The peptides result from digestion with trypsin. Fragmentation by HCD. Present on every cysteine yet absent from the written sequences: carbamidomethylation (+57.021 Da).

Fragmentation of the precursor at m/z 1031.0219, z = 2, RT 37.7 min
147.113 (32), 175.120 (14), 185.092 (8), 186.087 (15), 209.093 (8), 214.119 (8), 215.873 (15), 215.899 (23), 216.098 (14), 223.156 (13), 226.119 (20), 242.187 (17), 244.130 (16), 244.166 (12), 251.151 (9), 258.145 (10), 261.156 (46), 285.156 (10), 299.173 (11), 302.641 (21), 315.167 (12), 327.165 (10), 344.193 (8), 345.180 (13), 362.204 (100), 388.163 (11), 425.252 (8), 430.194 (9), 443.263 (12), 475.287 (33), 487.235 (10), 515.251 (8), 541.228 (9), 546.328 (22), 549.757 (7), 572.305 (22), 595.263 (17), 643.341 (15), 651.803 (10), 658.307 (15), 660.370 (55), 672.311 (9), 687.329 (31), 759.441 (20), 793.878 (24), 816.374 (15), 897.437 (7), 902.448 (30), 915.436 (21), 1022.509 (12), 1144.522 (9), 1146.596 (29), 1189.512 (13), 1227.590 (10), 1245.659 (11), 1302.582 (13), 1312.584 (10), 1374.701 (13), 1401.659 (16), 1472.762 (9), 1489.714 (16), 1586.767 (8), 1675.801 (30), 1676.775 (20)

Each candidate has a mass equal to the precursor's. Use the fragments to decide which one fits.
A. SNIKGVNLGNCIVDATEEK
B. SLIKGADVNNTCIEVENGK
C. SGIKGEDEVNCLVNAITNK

The answer is C.

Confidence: secure
Annotation: 147.113 (y(1)), 186.087 (internal-NA), 214.119 (internal-VN), 216.098 (internal-TN), 242.187 (internal-IK), 244.130 (y(2)-NH3), 258.145 (b(3)), 261.156 (y(2)), 285.156 (internal-VNA), 299.173 (internal-NAI), 315.167 (internal-KGE), 344.193 (y(3)-H2O), 345.180 (y(3)-NH3), 362.204 (y(3)), 388.163 (internal-NCL), 425.252 (b(5)-H2O), 430.194 (internal-KGED), 443.263 (b(5)), 475.287 (y(4)), 487.235 (internal-VNCL), 515.251 (b(10)²⁺), 546.328 (y(5)), 572.305 (b(6)), 595.263 (b(11)²⁺), 643.341 (y(6)-NH3), 651.803 (b(12)²⁺), 660.370 (y(6)), 687.329 (b(7)), 759.441 (y(7)), 793.878 (b(15)²⁺), 816.374 (b(8)), 897.437 (b(9)-H2O), 902.448 (y(16)²⁺), 915.436 (b(9)), 1022.509 (p-NH3²⁺), 1146.596 (y(10)), 1189.512 (b(11)), 1245.659 (y(11)), 1302.582 (b(12)), 1374.701 (y(12)), 1401.659 (b(13)), 1489.714 (y(13)), 1586.767 (b(15)), 1675.801 (y(15))